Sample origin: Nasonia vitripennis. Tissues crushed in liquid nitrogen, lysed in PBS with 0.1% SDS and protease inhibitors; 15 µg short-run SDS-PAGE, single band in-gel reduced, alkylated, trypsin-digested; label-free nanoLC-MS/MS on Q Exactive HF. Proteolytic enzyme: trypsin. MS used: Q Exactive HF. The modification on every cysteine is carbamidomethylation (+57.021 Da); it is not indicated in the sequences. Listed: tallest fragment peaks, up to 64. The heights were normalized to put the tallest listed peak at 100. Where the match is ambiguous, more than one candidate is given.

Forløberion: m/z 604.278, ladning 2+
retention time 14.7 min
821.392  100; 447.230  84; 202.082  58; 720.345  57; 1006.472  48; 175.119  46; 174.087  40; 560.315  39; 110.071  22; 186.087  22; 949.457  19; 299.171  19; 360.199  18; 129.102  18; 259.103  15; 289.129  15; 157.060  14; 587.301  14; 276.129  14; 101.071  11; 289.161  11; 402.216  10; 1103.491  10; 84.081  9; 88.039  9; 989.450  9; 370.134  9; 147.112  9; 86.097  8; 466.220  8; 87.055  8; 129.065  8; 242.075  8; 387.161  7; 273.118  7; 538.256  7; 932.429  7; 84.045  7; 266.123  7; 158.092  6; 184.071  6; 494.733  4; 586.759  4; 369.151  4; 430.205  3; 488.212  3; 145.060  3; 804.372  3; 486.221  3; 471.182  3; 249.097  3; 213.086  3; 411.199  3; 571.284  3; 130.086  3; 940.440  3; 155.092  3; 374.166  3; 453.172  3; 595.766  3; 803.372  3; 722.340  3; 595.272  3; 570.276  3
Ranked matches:
1. NSGQTCISANR (confidence 0.99)
Modifications: only the fixed ones
Elemental formula: C45H78N18O19S
Intensity explained: 76%
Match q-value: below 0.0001
From protein: Aldehyde dehydrogenase domain-containing protein (100117954, A0A7M7TBB3)
Organism: Nasonia vitripennis
Neutral mass: 1206.541 Da
Fragment ions: imm. Q-NH3 (84.045), imm. L/I (86.097), a1 (87.055), imm. Q (101.071), SG internal (145.060), y1-NH3 (158.092), a2 (174.087), y1 (175.119), b2-H2O (184.071), GQ internal (186.087), b2 (202.082), b3-NH3 (242.075), b3 (259.103), SGQ internal (273.118), y2 (289.161), y3 (360.199), b4-H2O (369.151), b4-NH3 (370.134), SGQT internal (374.166), b4 (387.161), y7 2+ (411.199), y4-NH3 (430.205), y4 (447.230), y8-H2O 2+ (466.220), b5-NH3 (471.182), b5 (488.212), y9-H2O 2+ (494.733), y5 (560.315), prec-H2O 2+ (595.272), prec-NH3 2+ (595.766), y6 (720.345), y7-NH3 (804.372), y7 (821.392), y8-NH3 (932.429), y8 (949.457), y9-NH3 (989.450), y9 (1006.472)